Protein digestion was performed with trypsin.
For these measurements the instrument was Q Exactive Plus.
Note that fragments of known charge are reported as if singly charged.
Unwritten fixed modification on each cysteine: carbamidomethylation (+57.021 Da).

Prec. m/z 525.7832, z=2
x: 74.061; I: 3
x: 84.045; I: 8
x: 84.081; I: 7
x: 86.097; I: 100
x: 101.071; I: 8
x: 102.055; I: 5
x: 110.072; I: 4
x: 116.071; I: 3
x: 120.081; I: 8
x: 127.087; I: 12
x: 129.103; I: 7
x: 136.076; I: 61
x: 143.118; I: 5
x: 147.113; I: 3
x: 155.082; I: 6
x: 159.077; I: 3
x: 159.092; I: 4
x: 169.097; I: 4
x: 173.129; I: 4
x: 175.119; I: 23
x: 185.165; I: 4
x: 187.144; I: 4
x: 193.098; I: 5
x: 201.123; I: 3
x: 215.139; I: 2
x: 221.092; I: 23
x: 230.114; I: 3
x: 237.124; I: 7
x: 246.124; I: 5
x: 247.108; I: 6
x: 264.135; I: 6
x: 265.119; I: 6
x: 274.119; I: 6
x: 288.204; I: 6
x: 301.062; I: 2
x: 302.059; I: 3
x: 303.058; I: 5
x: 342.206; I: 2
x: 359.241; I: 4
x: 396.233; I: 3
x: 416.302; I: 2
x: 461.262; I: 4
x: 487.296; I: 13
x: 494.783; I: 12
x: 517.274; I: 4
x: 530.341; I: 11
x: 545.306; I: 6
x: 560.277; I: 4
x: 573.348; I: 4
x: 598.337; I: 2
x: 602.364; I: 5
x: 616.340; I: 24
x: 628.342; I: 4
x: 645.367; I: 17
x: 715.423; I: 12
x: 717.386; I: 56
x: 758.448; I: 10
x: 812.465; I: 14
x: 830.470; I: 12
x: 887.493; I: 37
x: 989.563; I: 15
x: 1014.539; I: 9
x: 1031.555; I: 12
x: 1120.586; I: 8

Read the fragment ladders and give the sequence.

Precursor (2+) at m/z 525.7832: neutral mass 1049.552 Da.

Take water plus a proton (19.018) as the start and read the y series from the C-terminus:
y1 175.119: +156.101 = R
y2 288.204: +113.085 = L/I
y3 359.241: +71.037 = A
y4 487.296: +128.055 = Q
y5 616.340: +129.044 = E
y6 717.386: +101.046 = T
y7 830.470: +113.084 = L/I
y8 887.493: +57.023 = G
Step from the last y ion to MH+: 163.07 = Y

The spectrum is assigned to YGLTEQALR, calculated mass 1049.551 Da. The masses do not tell L from I, so that choice is not read from the ladders.

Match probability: 0.99
Annotation:
  175.119 y1
  288.204 y2
  359.241 y3
  487.296 y4
  616.340 y5
  717.386 y6
  830.470 y7
  887.493 y8
  221.092 b2
  812.465 y7-H2O
  193.098 a2
  517.274 prec-NH3^2+
  187.144 internal-LT-CO
  215.139 internal-LT
  74.061 immonium T
  84.045 immonium E-H2O
  86.097 immonium L/I
  101.071 immonium Q
  102.055 immonium E
  136.076 immonium Y